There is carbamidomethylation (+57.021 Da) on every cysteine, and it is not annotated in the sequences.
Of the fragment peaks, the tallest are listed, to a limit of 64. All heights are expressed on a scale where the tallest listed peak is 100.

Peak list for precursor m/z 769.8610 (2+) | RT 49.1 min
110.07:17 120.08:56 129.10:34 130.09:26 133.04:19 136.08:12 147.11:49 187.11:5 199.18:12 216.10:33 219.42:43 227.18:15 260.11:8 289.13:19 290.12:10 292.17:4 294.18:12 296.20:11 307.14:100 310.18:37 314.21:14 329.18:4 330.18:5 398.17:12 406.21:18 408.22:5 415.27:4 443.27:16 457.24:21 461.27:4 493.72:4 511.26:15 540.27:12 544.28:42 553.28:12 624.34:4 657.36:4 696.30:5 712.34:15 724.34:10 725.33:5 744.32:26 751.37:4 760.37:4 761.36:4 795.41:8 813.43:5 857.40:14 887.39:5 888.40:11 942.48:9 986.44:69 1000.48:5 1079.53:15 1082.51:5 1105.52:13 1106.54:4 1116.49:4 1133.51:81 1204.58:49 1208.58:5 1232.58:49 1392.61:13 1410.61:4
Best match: DVEREDIEFVCK
Reliability: 99%
Formula: C65H103N17O24S; Matched intensity: 61%; Protein: T-complex protein 1 subunit delta (CCT4, Q9VK69); Location: 321-332; Taxon: Drosophila melanogaster
Peak labels:
imm. F: 120.08
y1-H2O+: 129.10
y1-NH3+: 130.09
imm. C(cam): 133.04
y1+: 147.11
a2+: 187.11
int VC: 260.11
y2-H2O+: 289.13
y2-NH3+: 290.12
y2+: 307.14
y3+: 406.21
b8++: 493.72
y4+: 553.28
y11++: 712.34
b6+: 744.32
y6+: 795.41
b7+: 857.40
b8+: 986.44
a9+: 1105.52
b9-NH3+: 1116.49
b9+: 1133.51
a10+: 1204.58
b10+: 1232.58
b11+: 1392.61

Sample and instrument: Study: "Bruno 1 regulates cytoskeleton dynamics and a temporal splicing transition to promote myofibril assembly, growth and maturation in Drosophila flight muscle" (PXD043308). Sample: Drosophila melanogaster. Sample details: material: flight muscle. Protease used: trypsin. The mass spectrometer used was Q Exactive HF, with HCD as the fragmentation method.